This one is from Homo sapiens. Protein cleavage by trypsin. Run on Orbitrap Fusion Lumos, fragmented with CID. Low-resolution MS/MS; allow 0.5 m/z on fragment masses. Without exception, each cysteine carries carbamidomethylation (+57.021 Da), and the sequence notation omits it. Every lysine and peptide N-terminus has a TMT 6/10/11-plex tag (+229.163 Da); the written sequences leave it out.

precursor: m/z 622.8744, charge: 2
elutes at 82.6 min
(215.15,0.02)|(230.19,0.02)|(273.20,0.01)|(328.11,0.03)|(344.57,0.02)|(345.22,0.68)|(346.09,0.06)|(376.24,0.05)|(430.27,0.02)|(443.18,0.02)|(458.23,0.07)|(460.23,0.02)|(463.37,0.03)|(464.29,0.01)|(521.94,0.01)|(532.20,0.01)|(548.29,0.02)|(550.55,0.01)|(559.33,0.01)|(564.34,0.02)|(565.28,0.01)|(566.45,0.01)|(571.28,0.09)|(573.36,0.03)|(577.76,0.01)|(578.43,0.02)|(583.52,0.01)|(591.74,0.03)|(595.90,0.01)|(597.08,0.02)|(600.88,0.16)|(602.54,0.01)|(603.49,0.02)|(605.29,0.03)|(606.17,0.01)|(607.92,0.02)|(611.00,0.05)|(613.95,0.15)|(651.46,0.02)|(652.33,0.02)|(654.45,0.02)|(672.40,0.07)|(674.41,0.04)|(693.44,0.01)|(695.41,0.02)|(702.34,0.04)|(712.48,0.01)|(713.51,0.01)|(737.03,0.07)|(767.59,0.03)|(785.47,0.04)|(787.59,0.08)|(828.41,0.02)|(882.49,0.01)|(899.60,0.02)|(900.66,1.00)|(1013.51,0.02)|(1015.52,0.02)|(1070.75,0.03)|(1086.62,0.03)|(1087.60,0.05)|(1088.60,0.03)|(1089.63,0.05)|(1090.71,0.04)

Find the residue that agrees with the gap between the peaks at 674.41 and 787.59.
Here the gap is 113.18, a match for leucine or isoleucine (L/I) with its residue mass of 113.08.

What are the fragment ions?
- 573.36: y5
- 674.41: y6
- 787.59: y7
- 900.66: y8
- 458.23: b2
- 571.28: b3
- 672.40: b4
- 785.47: b5
- 1013.51: b7
- 1070.75: b8
- 215.15: y2-17
- 654.45: b4-18
- 767.59: b5-18
- 430.27: a2
- 345.22: y3 or b1
- 613.95: p-18^2

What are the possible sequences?
DILTIDIGR 99%

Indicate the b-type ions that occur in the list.
b2, b3, b4, b5, b7 and b8.